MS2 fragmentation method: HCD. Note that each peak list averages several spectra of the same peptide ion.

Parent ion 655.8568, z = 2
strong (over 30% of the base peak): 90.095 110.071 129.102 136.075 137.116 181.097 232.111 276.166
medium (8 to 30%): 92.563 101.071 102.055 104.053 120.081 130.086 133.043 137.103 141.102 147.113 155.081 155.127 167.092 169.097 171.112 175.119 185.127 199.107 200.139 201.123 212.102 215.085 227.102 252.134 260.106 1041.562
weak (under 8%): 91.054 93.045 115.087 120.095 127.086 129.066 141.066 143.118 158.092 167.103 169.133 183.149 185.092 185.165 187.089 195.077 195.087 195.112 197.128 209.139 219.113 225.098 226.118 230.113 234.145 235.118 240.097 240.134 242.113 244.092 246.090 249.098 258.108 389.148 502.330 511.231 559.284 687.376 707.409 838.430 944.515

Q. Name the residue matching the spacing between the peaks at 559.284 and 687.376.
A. A difference of 128.092 is observed; it matches lysine (K), residue mass 128.095.

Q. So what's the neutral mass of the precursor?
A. By the relation M = (m/z − 1.00728) × 2, M is 1309.699 Da.

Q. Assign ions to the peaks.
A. 175.119 (y1 +R) | 276.166 (y2 +T) | 559.284 (y5 +APD) | 687.376 (y6 +K) | 944.515 (y9 +GSL) | 1041.562 (y10 +P) | 199.107 (b2 +PT) | 158.092 (y1-NH3) | 181.097 (b2-H2O) | 252.134 (b3-H2O) | 171.112 (a2)

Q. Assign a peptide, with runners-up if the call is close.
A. PTAPGSLKAPDTR 99%

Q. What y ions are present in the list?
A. y1, y2, y5, y6, y9 and y10.

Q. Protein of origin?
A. Catalase HPII (katE, P21179), residues 49 to 61.

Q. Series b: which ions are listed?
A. b2.